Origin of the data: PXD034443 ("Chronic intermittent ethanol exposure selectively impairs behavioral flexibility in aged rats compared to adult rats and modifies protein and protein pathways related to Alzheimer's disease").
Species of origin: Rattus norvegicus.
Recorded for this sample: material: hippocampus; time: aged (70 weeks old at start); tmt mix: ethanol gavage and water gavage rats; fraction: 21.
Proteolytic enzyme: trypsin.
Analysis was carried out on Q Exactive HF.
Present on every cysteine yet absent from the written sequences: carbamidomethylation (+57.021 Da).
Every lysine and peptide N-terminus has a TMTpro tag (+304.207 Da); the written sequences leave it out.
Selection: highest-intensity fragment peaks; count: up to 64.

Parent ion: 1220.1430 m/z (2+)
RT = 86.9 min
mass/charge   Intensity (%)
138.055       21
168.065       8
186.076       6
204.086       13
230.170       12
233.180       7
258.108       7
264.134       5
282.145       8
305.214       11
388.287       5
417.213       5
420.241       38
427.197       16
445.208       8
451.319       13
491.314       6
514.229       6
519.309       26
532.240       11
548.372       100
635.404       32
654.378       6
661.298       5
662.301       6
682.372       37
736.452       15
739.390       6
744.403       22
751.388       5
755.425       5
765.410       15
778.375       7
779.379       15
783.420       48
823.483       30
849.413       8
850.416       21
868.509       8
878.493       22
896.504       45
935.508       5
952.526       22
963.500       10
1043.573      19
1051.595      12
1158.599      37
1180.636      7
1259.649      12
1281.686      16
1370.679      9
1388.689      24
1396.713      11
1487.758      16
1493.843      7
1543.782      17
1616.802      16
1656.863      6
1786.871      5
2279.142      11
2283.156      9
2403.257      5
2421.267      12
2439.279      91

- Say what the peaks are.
  451.319 y1 +K, 548.372 y2 +P, 635.404 y3 +S, 736.452 y4 +T, 823.483 y5 +S, 952.526 y6 +E, 1051.595 y7 +V, 1180.636 y8 +E, 1281.686 y9 +T, 1396.713 y10 +D, 1543.782 y11 +F, 1656.863 y12 +I, 420.241 b1 +D, 519.309 b2 +V, 682.372 b3 +Y, 783.420 b4 +T, 896.504 b5 +I, 1043.573 b6 +F, 1158.599 b7 +D, 1259.649 b8 +T, 1388.689 b9 +E, 1487.758 b10 +V, 1616.802 b11 +E, 935.508 y6-NH3, 765.410 b4-H2O, 878.493 b5-H2O, 1370.679 b9-H2O, 1786.871 b13-H2O, 491.314 a2, 654.378 a3, 755.425 a4, 868.509 a5, 2439.279 prec, 305.214 intact tag

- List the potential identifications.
  DVYTIFDTEVESTSPK - 0.99